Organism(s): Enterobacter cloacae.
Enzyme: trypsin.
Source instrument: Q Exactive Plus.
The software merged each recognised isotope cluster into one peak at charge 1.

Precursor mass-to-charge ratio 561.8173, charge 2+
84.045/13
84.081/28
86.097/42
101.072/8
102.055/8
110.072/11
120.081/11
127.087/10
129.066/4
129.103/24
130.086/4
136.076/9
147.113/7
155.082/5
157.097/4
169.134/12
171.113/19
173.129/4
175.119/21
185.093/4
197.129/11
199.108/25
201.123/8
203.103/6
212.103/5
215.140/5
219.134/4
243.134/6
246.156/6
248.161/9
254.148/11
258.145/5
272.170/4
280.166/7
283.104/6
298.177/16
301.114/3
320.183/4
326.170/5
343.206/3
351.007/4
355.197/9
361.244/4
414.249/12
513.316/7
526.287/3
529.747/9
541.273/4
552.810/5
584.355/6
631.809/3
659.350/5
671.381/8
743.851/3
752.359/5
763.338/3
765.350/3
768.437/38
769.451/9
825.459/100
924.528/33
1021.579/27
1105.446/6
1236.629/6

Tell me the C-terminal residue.
Residue: arginine (R).

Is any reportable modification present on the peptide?
Nope.

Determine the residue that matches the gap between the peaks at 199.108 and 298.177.
Here the gap is 99.069, a match for valine (V) with its residue mass of 99.068.

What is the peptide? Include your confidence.
TPVGPSAVAAPR, secure, 99%

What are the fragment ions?
175.12 = y1 | 272.17 = y2 | 343.21 = y3 | 414.25 = y4 | 513.32 = y5 | 584.36 = y6 | 671.38 = y7 | 768.44 = y8 | 825.46 = y9 | 924.53 = y10 | 1021.58 = y11 | 199.11 = b2 | 298.18 = b3 | 355.20 = b4 | 280.17 = b3-H2O | 171.11 = a2 | 552.81 = precursor-H2O++ | 127.09 = internal GP-CO | 129.10 = internal VG-CO | 155.08 = internal GP | 157.10 = internal VG | 169.13 = internal PV-CO | 185.09 = internal PS | 197.13 = internal PV | 254.15 = internal PVG | 258.15 = internal SAV

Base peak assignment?
The ion at m/z 825.459 is y9, corresponding to the last 9 residues (GPSAVAAPR), charge 1+.

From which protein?
Flavocytochrome c (DM877_26365, A0A4Q2E166), residues 120 to 131 (other genes whose proteins hold it: 8).